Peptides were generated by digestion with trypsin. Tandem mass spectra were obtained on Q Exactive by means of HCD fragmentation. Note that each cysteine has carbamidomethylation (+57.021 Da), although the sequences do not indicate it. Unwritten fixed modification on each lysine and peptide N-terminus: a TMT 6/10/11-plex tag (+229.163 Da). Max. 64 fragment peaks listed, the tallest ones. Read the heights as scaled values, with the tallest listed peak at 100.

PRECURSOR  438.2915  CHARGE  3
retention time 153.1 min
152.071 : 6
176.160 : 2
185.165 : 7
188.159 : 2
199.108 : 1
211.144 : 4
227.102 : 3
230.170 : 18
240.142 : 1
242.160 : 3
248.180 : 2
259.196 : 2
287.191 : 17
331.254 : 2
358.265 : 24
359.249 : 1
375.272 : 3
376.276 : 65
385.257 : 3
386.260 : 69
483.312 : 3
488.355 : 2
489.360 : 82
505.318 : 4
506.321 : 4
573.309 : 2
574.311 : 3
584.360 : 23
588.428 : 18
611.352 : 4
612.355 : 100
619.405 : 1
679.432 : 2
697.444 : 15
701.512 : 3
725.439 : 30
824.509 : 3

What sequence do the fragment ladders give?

With a charge of 3+, the precursor at m/z 438.2915 amounts to 1311.853 Da as a neutral molecule.

y series, reading in from the C-terminus, initial value water plus a proton (19.018):
y1 376.276: +357.258 = K(+229.16)
y2 489.360: +113.084 = L/I
y3 588.428: +99.068 = V
y4 701.512: +113.084 = L/I
Intact peptide (MH+) less the final y ion: 611.35 = an unresolved gap

In the b series, reading runs from the N-terminus and begins at a proton (1.007):
b1 287.191: +286.184 = G with the terminal +229.16
b2 386.260: +99.069 = V
b3 483.312: +97.052 = P
b4 612.355: +129.043 = E
b5 725.439: +113.084 = L/I
b6 824.509: +99.070 = V
Taking water and the last b ion from MH+ leaves 470.34 = perhaps K(+229.16) + L/I (order unknown)

Answer: the peptide is GVPELVLK, with calculated mass 1311.853 Da. Note that the steps do not separate L from I.

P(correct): 99%
Peak identities:
199.11	int. PE-CO
227.10	int. PE
230.17	intact tag
259.20	a1
287.19	b1
358.27	a2
359.25	y1-NH3
376.28	y1
386.26	b2
483.31	b3
489.36	y2
584.36	a4
588.43	y3
612.36	b4
697.44	a5
701.51	y4
725.44	b5
824.51	b6